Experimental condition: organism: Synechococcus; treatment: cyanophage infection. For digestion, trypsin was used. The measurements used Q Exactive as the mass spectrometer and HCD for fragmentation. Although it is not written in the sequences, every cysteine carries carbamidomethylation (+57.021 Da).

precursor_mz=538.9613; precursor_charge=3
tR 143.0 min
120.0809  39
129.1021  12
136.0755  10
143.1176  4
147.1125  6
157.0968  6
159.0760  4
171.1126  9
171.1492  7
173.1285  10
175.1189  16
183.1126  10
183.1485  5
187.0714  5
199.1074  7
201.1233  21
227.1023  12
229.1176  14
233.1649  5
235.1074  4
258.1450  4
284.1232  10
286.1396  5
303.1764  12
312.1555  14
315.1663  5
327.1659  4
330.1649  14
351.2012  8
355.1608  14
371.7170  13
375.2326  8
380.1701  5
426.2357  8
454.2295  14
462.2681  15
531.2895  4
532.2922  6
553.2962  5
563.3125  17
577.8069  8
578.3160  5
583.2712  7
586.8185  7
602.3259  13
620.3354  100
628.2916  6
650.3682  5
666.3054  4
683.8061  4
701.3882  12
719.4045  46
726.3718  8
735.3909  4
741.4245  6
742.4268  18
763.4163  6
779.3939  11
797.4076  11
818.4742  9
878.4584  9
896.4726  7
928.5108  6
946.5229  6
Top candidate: LDTLPEGAVVGTSSLR
Conf.: very strong
Mods: none
Molecular formula: C69H119N19O25
Intensity explained: 68%
Backbone bonds with an ion: 12 of 15
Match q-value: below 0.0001
Measured neutral mass: 1613.862 Da
Peak annotations: y1 at 175.1189 | y3 at 375.2326 | y4 at 462.2681 | y5 at 563.3125 | y6 at 620.3354 | y7 at 719.4045 | y8 at 818.4742 | y10 at 946.5229 | y12++ at 586.8185 | b2 at 229.1176 | b3 at 330.1649 | b7 at 726.3718 | b8 at 797.4076 | b9 at 896.4726 | y6-H2O at 602.3259 | y7-H2O at 701.3882 | y7-H2O++ at 351.2012 | y10-H2O at 928.5108 | y12-H2O++ at 577.8069 | b3-H2O at 312.1555 | b8-H2O at 779.3939 | b9-H2O at 878.4584 | a2 at 201.1233 | int. VG-CO at 129.1021 | int. AV-CO at 143.1176 | int. VG at 157.0968 | int. GT at 159.0760 | int. AV at 171.1126 | int. EG at 187.0714 | int. PE-CO at 199.1074 | int. PE at 227.1023 | int. VGT at 258.1450 | int. PEG at 284.1232 | int. PEGA at 355.1608 | int. PEGAV at 454.2295 | int. PEGAVV at 553.2962